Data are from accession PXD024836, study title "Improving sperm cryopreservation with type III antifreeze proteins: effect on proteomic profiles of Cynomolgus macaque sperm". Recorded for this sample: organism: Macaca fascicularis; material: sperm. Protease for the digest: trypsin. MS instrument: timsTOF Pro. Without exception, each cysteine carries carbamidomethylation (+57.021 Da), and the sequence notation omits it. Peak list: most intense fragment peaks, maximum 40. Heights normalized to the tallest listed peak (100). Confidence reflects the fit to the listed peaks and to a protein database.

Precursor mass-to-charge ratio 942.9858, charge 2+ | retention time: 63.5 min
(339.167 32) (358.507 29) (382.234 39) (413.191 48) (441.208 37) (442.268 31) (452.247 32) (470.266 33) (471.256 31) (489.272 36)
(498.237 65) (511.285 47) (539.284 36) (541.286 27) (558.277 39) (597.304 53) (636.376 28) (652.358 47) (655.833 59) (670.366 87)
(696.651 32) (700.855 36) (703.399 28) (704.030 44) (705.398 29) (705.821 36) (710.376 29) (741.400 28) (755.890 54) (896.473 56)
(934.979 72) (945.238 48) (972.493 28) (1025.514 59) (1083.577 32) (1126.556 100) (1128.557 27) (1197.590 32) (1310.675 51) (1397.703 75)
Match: SISSISLATEWLVGEHR
Confidence: 99%
Runners-up: none close
Modifications: none
Calculated monoisotopic mass: 1883.9741 Da
Error: -9.1 ppm
Intensity explained: 45%
Measured neutral mass: 1883.957 Da
Order not shown by the fragments: S1-S4, E15-R17
Assigned peaks: 441.208 [y3+] | 498.237 [y4+] | 597.304 [y5+] | 710.376 [y6+] | 896.473 [y7+] | 1025.514 [y8+] | 1126.556 [y9+] | 1197.590 [y10+] | 1310.675 [y11+] | 655.833 [y11++] | 1397.703 [y12+] | 755.890 [y13++] | 670.366 [b7-H2O+] | 741.400 [b8-H2O+]